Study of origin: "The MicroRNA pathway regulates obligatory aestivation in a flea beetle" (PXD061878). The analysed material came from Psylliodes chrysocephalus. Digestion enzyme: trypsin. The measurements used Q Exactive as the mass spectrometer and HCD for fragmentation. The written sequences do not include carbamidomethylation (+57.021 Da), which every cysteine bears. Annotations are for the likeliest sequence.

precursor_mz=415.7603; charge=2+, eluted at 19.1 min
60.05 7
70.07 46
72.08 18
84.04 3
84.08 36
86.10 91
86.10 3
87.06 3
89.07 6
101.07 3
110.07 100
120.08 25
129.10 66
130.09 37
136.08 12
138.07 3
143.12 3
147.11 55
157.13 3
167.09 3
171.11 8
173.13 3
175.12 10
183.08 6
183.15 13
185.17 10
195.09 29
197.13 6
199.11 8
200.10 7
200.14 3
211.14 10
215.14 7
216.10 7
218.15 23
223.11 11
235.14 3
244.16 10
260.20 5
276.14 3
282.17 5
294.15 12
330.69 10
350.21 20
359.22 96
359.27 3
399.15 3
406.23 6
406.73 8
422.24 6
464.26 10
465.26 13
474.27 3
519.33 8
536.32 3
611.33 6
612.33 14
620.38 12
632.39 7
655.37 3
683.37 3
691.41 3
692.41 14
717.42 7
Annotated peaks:
147.11,y1
244.16,y2
519.33,y4
620.38,y5
717.42,y6
359.22,y6 2+
211.14,b2
129.10,y1-H2O
130.09,y1-NH3
350.21,y6-H2O 2+
183.15,a2
171.11,PT-CO internal
199.11,PT internal
474.27,PTFK internal
70.07,imm(P)
84.08,imm(K-NH3)
86.10,imm(L/I)
120.08,imm(F)
Candidate: LPTFKPK
Confidence in the match: fairly high
Molecular formula: C41H67N9O9 | Calculated monoisotopic mass: 829.5062 Da | Explained intensity: 56% | Precursor neutral mass: 829.506 Da | Order not shown by the fragments: F4-K5